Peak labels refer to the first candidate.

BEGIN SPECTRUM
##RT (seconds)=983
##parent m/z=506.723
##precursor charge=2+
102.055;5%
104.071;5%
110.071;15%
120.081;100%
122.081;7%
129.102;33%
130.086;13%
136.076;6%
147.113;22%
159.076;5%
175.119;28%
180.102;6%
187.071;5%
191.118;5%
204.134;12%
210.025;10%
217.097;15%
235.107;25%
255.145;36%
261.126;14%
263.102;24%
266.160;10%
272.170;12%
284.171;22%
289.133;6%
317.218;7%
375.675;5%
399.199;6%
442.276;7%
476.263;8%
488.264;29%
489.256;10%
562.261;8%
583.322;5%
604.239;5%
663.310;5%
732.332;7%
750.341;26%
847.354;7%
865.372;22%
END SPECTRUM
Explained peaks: y1+ +K at 147.11, y2+ +H at 284.17, y3+ +D at 399.20, y4+ +Y at 562.26, y5+ +T at 663.31, y6+ +S at 750.34, y6++ at 375.68, y7+ +D at 865.37, b2+ +FD at 263.10, y1-H2O+ at 129.10, y1-NH3+ at 130.09, y2-H2O+ at 266.16, y6-H2O+ at 732.33, y7-H2O+ at 847.35, a2+ at 235.11, H immonium at 110.07, F immonium at 120.08, Y immonium at 136.08
Peptide: FDSTYDHK [secure, 99%]
Modifications: none; Theoretical neutral mass: 1011.4298 Da; Explained intensity: 59%; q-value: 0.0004; Protein match: peptidylprolyl isomerase (AXG93_4448s1160, A0A176VEE1); Location: 217-224

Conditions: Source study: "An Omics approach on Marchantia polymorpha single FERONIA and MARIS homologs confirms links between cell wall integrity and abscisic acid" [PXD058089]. The sample is from Marchantia polymorpha. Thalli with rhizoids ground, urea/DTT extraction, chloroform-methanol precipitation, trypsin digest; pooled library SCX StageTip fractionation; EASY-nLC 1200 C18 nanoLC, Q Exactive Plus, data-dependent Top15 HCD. Sample details: run type: fraction series; material: thallus with rhizoids; pooled conditions: Tak-1, Tak-2, Mpfer-1, Mpmri-1; extract: strong cation exchange fractionation; fraction: SCX fraction 6. Peptides were generated by digestion with trypsin. Spectra were recorded on Q Exactive Plus using HCD fragmentation.